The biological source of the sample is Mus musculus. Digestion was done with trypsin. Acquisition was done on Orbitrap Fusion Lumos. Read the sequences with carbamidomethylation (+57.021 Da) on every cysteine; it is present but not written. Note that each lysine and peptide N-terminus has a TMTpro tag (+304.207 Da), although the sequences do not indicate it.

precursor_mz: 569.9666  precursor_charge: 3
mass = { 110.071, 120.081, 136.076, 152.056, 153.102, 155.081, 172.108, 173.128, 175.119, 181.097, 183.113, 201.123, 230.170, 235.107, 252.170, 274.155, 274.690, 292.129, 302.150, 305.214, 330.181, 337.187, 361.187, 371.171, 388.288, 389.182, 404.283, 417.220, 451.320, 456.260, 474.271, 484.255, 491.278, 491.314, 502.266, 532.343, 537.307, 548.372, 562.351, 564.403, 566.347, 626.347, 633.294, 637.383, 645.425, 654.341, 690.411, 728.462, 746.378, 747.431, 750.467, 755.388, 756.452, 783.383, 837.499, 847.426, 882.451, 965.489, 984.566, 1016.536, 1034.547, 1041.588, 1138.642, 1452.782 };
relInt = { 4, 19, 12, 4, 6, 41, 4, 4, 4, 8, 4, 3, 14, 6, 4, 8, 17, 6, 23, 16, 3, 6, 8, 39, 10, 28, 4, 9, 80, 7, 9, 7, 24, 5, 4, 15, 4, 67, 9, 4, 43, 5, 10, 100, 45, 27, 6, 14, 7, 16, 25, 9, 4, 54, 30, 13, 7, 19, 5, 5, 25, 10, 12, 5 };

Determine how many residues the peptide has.
Length: 9 residues.

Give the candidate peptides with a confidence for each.
GEYEVT[+79.9663]PPK (confidence 0.99)

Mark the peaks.
451.320 → y1 +K
548.372 → y2 +P
274.690 → y2++
645.425 → y3 +P
491.278 → b2 +GE
654.341 → b3 +Y
783.383 → b4 +E
882.451 → b5 +V
728.462 → y4-H3PO4
965.489 → b6-H3PO4
626.347 → a3
755.388 → a4
537.307 → parent-H3PO4+++
136.076 → immonium Y
305.214 → cleaved tag

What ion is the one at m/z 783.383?
The annotation at m/z 783.383 is b4, which stands for the first 4 residues (GEYE), charge 1+.